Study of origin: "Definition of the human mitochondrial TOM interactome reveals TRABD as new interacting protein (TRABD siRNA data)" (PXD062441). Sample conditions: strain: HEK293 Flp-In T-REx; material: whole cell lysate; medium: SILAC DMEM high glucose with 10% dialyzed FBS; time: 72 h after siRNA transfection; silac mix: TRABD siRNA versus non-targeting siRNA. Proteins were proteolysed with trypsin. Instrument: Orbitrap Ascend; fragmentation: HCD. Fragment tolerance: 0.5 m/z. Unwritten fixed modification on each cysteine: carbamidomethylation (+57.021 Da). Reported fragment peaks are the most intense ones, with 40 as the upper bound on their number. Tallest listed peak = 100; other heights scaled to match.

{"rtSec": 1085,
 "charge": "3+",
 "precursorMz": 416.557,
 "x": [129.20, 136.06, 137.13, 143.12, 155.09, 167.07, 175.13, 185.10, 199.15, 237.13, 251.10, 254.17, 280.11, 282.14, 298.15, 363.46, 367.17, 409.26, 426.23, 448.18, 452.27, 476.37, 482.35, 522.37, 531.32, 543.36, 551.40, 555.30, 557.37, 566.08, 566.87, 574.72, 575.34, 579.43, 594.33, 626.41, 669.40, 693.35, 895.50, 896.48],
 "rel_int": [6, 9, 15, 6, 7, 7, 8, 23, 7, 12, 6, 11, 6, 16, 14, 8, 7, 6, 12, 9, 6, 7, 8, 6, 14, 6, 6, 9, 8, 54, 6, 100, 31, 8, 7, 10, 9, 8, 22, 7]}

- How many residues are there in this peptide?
  Length: 10 residues.

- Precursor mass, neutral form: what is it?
  With 1.00728 as the proton mass, (m/z − 1.00728) × 3 = 1246.649 Da.

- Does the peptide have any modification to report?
  Yes, namely a heavy SILAC label on R3 and a heavy SILAC label on R10.

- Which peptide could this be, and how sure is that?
  VSR[Label:13C(6)15N(4)]PENEQLR[Label:13C(6)15N(4)] (secure, 99%)

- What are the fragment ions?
  185.10: y1 +R[Label:13C(6)15N(4)]
298.15: y2 +L
426.23: y3 +Q
555.30: y4 +E
669.40: y5 +N
895.50: y7 +PE
448.18: y7++
531.32: y8++ +R[Label:13C(6)15N(4)]
574.72: y9++ +S
579.43: b5
693.35: b6 +N
167.07: y1-H2O
280.11: y2-H2O
409.26: y3-NH3
522.37: y8-H2O++
566.08: y9-H2O++
896.48: y7 isotope

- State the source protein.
  Protein LSM14 homolog A (LSM14A, Q8ND56), residues 244 to 253.

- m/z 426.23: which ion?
  Ion: y3. m/z: 426.23. Corresponds to the last 3 residues (QLR), charge 1+.

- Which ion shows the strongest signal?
  The identity of the m/z 574.72 peak is y9++: the last 9 residues (SRPENEQLR), charge 2+.